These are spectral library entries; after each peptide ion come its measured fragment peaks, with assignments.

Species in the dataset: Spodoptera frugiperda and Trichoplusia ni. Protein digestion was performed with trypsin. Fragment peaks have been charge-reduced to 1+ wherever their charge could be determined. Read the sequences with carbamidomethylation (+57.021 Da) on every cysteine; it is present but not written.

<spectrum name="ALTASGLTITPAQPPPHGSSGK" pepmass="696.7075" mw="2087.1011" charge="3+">
<productMz>863.437 1159.589 766.383 297.157 669.331 157.134 974.478 185.128 268.165 286.176 631.324 1260.646 215.139 845.426 186.124 398.202 572.282 435.220 630.821 383.698 178.235 1062.531 341.181 339.202 487.246 412.219 187.144 169.097 567.771 1142.579 571.789 430.227 735.341 1373.684 145.096 483.258 401.223 313.151 316.187 911.519 1134.536 715.396 311.209 197.128 496.267 501.268 644.356 738.385 359.193 810.474</productMz>
<abundance>100 44 16 12 12 11 11 8 8 7 6 6 5 4 4 4 4 4 3 3 3 3 3 3 3 3 3 3 3 2 2 2 2 1 1 1 1 1 1 1 1 1 1 1 1 1 1 1 1 1</abundance>
<ann>"y9" "y12" "y8" "int. PAQ" "y7" "a2" "y10-NH3" "b2" "b3-H2O" "b3" "" "y13" "int. LT" "y9-H2O" "y2-H2O" "int. TPAQ" "y6" "y5" "y13 2+" "y8 2+" "" "y11" "" "b4-H2O" "y10-H2O 2+" "" "int. LT-CO" "int. PA" "" "" "y12-NH3 2+" "" "" "" "" "b6-H2O" "" "" "int. TIT" "b10-H2O" "" "b8" "" "int. LT-H2O" "" "b6" "" "" "int. SGLT" "b9-H2O"</ann>
</spectrum>
Reliability: confident

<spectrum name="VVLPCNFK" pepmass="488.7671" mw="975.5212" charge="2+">
<productMz>665.307 418.995 778.392 171.149 199.144 400.984 863.473 129.102 147.113 568.254 187.144 333.158 408.225 167.055 519.312 120.081 157.134 878.464 183.150 519.201 130.086 136.076 686.373 201.123 372.134 185.166 390.197 211.144 760.332 491.206 258.091 766.415 534.229 355.837 877.456 218.151 576.822 149.045 509.285 215.139 203.568 175.119 171.917 149.439 212.701 128.378 129.111 136.837 132.273</productMz>
<abundance>100 99 61 56 49 33 17 12 12 12 12 11 9 9 9 9 9 8 8 7 7 7 7 7 4 4 4 3 3 3 3 3 3 3 3 2 2 2 2 2 2 2 2 2 2 2 1 1 1</abundance>
<ann>"y5" "" "y6" "a2" "b2" "" "" "y1-H2O" "y1" "y4" "" "y5 2+" "y3" "" "" "F immonium" "" "" "int. LP-CO" "int. PCNF" "y1-NH3" "" "" "" "int. PCN" "" "" "int. LP" "" "" "int. PC" "" "" "" "y7" "" "" "" "" "" "" "" "" "" "" "" "" "" ""</ann>
</spectrum>
Reliability: confident